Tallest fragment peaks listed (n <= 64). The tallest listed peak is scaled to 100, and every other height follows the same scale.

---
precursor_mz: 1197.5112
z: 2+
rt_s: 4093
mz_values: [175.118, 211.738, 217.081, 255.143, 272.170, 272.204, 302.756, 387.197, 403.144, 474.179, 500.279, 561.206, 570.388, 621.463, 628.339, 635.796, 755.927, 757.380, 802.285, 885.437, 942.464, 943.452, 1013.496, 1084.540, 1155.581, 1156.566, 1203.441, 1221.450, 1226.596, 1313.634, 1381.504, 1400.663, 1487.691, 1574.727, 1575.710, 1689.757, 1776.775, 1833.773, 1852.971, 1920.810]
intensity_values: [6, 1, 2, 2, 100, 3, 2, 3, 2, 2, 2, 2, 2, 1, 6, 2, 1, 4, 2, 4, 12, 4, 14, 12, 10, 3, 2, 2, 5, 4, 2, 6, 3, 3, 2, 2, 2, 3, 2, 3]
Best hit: AADTDSGSDSSSSAAAAGGAEGALDPR
Reliability: 99%
PTMs: none; Molecular formula: C92H148N30O45; Monoisotopic mass: 2393.0215 Da; Precursor mass error: -5.7 ppm; Share of listed intensity explained: 89%; Backbone bonds with an ion: 20 of 26; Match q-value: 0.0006; Source protein: Uncharacterized protein (CHLRE_09g395880v5, A0A2K3DEJ5); Location: 415-441; Residues whose order the peaks leave open: A1-D5, G19-A20, G22-A23
Annotation: y1 175.118; internal DT 217.081; y2-NH3 255.143; y2 272.170; y3 387.197; internal ADTD 403.144; b5 474.179; y4 500.279; b6 561.206; y6 628.339; y7 757.380; b9-H2O 802.285; y9 885.437; y10 942.464; y11 1013.496; y12 1084.540; y13 1155.581; b14-H2O 1221.450; y14 1226.596; y15 1313.634; b16 1381.504; y16 1400.663; y17 1487.691; y18 1574.727; y19 1689.757; y20 1776.775; y22 1920.810

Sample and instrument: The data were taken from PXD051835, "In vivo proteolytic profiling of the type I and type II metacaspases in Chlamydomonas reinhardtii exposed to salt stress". Species sampled: Chlamydomonas reinhardtii. Recorded for this sample: material: cells; extract: N-terminal peptides enriched by strong cation exchange; mix: wild type (light label) and metacaspase mutant (heavy label). Cleavage enzyme: trypsin. Mass spectrometer Q Exactive HF, fragmentation HCD.